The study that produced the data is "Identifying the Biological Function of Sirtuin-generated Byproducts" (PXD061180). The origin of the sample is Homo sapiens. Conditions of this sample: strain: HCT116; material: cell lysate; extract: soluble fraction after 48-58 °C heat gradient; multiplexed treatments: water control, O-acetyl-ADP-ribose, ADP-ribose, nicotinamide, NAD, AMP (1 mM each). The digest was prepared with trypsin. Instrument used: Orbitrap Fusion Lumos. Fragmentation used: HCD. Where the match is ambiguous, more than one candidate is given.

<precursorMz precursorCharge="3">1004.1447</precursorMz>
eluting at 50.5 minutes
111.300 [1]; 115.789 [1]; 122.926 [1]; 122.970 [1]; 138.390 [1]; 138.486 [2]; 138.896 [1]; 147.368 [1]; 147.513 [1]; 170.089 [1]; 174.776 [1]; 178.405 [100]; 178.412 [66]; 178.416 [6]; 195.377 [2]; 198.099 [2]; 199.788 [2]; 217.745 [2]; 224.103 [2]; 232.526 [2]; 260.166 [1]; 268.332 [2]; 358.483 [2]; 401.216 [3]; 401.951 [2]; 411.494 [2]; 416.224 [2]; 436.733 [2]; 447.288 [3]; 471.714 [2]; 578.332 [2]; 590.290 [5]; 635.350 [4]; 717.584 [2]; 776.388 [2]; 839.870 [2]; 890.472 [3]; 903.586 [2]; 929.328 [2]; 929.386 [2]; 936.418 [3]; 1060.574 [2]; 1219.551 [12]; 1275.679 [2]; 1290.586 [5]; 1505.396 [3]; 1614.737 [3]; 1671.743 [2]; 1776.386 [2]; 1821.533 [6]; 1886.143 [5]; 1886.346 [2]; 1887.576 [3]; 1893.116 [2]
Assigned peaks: y4 at 416.22, b2 at 447.29, b3 at 578.33, y6 at 590.29, b4 at 635.35, y8 at 776.39, y16^2 at 839.87, b7 at 890.47, y9 at 936.42, b9 at 1060.57, y11 at 1219.55, b11 at 1275.68, y12 at 1290.59, y16-64 at 1614.74, y17-64 at 1671.74
ID: [+304.2071]-AAMGPSALGQSGPGSM[+15.9949]APWC[+57.0215]SVSSGPSR (0.65); alternatively [+304.2071]-AAMGPSALGQSGP[+15.9949]GSMAPWC[+57.0215]SVSSGPSR (0.25)
From protein: THO complex subunit 3 (THOC3, Q96J01)
Location: 6-33
Protein's organism: Homo sapiens